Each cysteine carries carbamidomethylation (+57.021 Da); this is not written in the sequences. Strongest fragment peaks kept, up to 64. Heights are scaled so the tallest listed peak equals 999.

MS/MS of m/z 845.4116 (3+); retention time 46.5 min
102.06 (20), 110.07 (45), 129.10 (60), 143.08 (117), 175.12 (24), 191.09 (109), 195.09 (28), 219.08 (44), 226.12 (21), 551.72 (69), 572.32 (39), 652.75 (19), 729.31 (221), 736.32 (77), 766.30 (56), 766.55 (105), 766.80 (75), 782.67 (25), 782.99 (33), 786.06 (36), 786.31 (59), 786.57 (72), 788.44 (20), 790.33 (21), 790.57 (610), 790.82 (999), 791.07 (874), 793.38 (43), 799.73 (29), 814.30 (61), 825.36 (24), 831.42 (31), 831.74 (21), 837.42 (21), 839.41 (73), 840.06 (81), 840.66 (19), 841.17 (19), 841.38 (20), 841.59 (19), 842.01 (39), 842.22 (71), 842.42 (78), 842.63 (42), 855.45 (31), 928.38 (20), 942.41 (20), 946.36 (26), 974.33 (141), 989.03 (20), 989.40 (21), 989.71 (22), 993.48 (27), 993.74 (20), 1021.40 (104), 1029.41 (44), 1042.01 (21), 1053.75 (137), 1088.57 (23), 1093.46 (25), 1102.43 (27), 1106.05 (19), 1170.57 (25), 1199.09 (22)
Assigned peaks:
| m/z | ion |
|---|---|
| 175.12 | y1 +R |
| 855.45 | y14^2+ |
| 1042.01 | y17^2+ +EED |
| 1106.05 | y18^2+ +K |
| 1170.57 | y19^2+ +E |
| 1199.09 | y20^2+ +G |
| 799.73 | y20^3+ |
| 195.09 | b2 +HG |
| 839.41 | prec-H2O^3+ |
| 102.06 | imm E |
| 110.07 | imm H |
Suggested sequence: HGEKEEDEGEQPRPFPFPRPR
Match confidence: more likely than not, 80%
Other contenders: none
Precursor neutral mass: 2533.213 Da

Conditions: Experimental condition: material: tempeh; extract: SDS lysate, S-Trap tryptic peptides. Protein digestion was performed with trypsin. These are HCD spectra acquired on Orbitrap Exploris 480.